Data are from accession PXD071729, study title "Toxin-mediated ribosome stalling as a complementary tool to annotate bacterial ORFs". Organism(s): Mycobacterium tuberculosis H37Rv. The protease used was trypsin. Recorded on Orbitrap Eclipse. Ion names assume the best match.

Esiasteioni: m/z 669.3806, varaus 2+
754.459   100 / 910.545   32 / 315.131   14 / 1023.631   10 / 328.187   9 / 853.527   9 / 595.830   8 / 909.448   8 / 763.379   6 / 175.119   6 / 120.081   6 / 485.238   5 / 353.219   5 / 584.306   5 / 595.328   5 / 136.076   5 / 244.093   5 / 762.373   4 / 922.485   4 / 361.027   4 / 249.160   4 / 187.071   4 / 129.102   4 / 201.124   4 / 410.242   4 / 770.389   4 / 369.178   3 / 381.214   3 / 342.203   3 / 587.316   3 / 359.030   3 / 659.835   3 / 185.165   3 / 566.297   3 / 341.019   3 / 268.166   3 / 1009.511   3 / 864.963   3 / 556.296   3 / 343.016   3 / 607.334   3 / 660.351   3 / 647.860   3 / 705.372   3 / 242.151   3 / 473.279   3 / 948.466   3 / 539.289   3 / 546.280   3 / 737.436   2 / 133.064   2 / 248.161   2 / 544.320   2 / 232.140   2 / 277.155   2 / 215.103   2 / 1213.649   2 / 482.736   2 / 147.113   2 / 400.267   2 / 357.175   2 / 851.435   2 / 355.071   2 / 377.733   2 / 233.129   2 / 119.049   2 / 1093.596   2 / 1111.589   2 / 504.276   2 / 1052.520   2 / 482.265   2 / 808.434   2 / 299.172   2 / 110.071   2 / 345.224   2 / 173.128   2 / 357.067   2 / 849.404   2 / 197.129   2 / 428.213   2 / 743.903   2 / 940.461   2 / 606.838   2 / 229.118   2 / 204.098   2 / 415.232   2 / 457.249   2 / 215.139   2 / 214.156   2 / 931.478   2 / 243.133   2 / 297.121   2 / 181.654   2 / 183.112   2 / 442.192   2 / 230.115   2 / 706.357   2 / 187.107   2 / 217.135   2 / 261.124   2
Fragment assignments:
m/z 175.119: y1+
m/z 232.140: y2+
m/z 345.224: y3+
m/z 473.279: y4+
m/z 544.320: y5+
m/z 754.459: y7+
m/z 377.733: y7++
m/z 853.527: y8+
m/z 910.545: y9+
m/z 1023.631: y10+
m/z 187.071: b2+
m/z 315.131: b3+
m/z 428.213: b4+
m/z 485.238: b5+
m/z 584.306: b6+
m/z 737.436: y7-NH3+
m/z 297.121: b3-H2O+
m/z 566.297: b6-H2O+
m/z 197.129: int VP
m/z 214.156: int QL-CO
m/z 242.151: int QL
m/z 244.093: int DQ
m/z 299.172: int QLG
m/z 357.175: int DQL
m/z 410.242: int PLAQ
Assignment: ADQLGVPLAQIGR - almost certain, 99%
Formula: C58H100N18O18; Monoisotopic mass: 1336.7463 Da; Bonds covered: 10 of 12; Organism: Mycobacterium tuberculosis; Neutral mass: 1336.747 Da; Stretches of unproven order: A1-D2, P7-L8
Probably mixed in: VDLVFGSNSELR (2+), giving b2+ 215.103, b3+ 328.187, y4+ 504.276, y7+ 762.373, y8+ 909.448